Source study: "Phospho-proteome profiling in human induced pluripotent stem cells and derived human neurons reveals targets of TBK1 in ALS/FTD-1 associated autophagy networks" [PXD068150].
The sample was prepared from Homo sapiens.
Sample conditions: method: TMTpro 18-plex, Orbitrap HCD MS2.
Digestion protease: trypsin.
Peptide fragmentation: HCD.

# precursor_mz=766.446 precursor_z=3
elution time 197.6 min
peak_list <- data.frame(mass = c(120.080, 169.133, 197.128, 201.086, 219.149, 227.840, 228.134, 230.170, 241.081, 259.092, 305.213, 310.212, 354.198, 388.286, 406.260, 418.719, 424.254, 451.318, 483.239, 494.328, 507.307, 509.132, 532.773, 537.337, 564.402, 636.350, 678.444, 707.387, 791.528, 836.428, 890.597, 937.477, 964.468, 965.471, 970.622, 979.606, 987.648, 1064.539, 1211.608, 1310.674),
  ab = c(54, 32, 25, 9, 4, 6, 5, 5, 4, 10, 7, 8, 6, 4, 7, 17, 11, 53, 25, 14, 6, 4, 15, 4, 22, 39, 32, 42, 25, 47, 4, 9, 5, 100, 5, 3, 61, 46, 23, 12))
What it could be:
#1 [TMTpro]-TTEAEEVFVPVLNIK[TMTpro] [0.99]
Calculated mass: 2296.3175 Da
Bond coverage: 14 of 14
From protein: Exopolyphosphatase PRUNE1 (PRUNE1, Q86TP1)
Fragment annotation: 965.47 b6, 987.65 y6, 120.08 immonium F, 451.32 y1, 836.43 b5, 1064.54 b7, 707.39 b4, 636.35 b3, 678.44 y3, 169.13 internal-VP-CO, 197.13 internal-VP, 791.53 y4, 1211.61 b8, 564.40 y2, 494.33 y6(2+), 1310.67 b9, 424.25 internal-PVLN, 259.09 internal-EE, 201.09 internal-EA, 937.48 a6, 310.21 internal-PVL, 406.26 b1, 305.21 intact tag, 507.31 b2, 228.13 internal-LN, 970.62 y6-NH3, 241.08 internal-EE-H2O, 890.60 y5, 537.34 internal-PVLNI